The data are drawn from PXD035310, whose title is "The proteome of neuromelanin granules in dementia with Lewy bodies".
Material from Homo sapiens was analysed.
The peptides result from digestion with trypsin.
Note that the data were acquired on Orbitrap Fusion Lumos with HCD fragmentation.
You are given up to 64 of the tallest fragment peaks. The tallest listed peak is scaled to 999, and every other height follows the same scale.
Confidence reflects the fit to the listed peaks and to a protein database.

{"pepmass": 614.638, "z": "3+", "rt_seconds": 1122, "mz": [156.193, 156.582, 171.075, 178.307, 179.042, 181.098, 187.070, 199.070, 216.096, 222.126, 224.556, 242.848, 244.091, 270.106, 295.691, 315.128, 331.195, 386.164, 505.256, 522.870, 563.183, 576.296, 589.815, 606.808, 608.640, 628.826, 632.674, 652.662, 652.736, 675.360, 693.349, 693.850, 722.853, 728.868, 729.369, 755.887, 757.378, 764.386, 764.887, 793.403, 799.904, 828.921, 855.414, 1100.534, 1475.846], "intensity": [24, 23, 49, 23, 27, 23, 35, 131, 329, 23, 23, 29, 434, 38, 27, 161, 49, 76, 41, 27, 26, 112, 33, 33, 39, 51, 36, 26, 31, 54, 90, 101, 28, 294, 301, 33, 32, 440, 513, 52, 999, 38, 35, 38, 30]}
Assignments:
m/z 331.195: y3+
m/z 505.256: y5+
m/z 576.296: y6+
m/z 675.360: y7+
m/z 628.826: y13++
m/z 693.349: y14++
m/z 728.868: y15++
m/z 764.386: y16++
m/z 799.904: y17++
m/z 244.091: b2+
m/z 315.128: b3+
m/z 386.164: b4+
m/z 729.369: y8-NH3+
m/z 855.414: y18-H2O++
m/z 216.096: a2+
m/z 187.070: internal GE
m/z 693.850: y14++ iso1
m/z 764.887: y16++ iso1
First choice: [Carbamidomethyl]-GEAAAERPGEAAVASSPSK, tentative; else GE[Carbamidomethyl]AAAERPGEAAVASSPSK, doubtful
Same sequence; the site is what is uncertain.
Neutral mass: 1840.892 Da